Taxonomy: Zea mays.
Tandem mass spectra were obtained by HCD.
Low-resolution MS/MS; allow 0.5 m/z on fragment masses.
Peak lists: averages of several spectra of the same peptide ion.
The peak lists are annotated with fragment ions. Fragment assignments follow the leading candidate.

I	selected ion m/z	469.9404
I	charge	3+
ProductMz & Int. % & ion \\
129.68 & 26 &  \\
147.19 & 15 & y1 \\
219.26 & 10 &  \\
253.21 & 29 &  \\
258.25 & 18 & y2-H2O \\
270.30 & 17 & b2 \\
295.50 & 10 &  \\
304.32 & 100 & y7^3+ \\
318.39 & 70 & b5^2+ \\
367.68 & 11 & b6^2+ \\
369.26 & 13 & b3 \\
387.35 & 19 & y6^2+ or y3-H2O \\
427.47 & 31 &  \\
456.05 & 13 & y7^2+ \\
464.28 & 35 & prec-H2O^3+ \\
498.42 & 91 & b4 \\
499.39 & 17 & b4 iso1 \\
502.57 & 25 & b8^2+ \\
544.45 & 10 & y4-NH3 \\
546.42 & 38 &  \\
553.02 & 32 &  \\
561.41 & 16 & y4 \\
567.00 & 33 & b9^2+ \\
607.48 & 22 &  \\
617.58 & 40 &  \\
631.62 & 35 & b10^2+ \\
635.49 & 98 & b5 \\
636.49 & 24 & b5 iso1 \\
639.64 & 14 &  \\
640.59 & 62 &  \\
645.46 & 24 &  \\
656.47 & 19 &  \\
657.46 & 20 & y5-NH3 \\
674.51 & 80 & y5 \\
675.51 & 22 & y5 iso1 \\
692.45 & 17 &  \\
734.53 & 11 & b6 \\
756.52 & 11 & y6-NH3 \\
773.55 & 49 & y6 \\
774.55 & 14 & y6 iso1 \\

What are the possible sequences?
IRVEHVIREEK
How sure: high, 99%

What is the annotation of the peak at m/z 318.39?
Ion b5^2+ is the peak at m/z 318.39: the first 5 residues (IRVEH), charge 2+.

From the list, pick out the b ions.
b2, b3, b4, b5, b6, b8, b9 and b10.

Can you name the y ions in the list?
y1, y4, y5, y6 and y7.